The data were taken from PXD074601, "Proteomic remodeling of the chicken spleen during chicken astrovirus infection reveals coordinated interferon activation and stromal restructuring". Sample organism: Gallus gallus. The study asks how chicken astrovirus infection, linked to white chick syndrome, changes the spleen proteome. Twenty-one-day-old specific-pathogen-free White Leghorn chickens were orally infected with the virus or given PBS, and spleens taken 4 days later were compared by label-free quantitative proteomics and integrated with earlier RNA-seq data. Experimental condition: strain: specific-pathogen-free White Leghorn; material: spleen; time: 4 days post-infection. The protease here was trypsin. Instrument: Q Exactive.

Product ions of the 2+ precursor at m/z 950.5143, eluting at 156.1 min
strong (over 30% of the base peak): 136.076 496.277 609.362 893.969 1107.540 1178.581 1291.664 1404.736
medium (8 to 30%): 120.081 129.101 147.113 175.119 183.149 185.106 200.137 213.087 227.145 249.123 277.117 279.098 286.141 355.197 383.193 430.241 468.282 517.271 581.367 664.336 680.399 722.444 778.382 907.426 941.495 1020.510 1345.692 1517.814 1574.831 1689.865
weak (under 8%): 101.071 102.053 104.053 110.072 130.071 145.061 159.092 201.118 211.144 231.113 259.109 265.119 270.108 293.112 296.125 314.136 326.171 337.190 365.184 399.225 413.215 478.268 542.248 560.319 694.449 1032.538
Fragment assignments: 175.119 is y1+, 430.241 is y4+, 517.271 is y5+, 664.336 is y6+, 778.382 is y7+, 907.426 is y8+, 1020.510 is y9+, 1107.540 is y10+, 1178.581 is y11+, 1291.664 is y12+, 1404.736 is y13+, 1517.814 is y14+, 1574.831 is y15+, 1689.865 is y16+, 893.969 is y17++, 211.144 is b2+, 326.171 is b3+, 383.193 is b4+, 496.277 is b5+, 609.362 is b6+, 722.444 is b7+, 413.215 is y4-NH3+, 365.184 is b4-H2O+, 478.268 is b5-H2O+, 183.149 is a2+, 355.197 is a4+, 468.282 is a5+, 581.367 is a6+, 694.449 is a7+, 941.495 is p-H2O++, 213.087 is internal PN(deam), 270.108 is internal PN(deam)G, 286.141 is internal N(deam)GL, 399.225 is internal N(deam)GLI, 102.053 is Imm-E, 120.081 is Imm-F
Leading candidate: LPN(deam)GLIIASLENFSPASR
Match probability: 99%
Other possibilities: none in contention
Modifications: deamidation on N3; Calculated monoisotopic mass: 1899.0102 Da; Explained intensity: 76%; Order taken from the database: P15-S17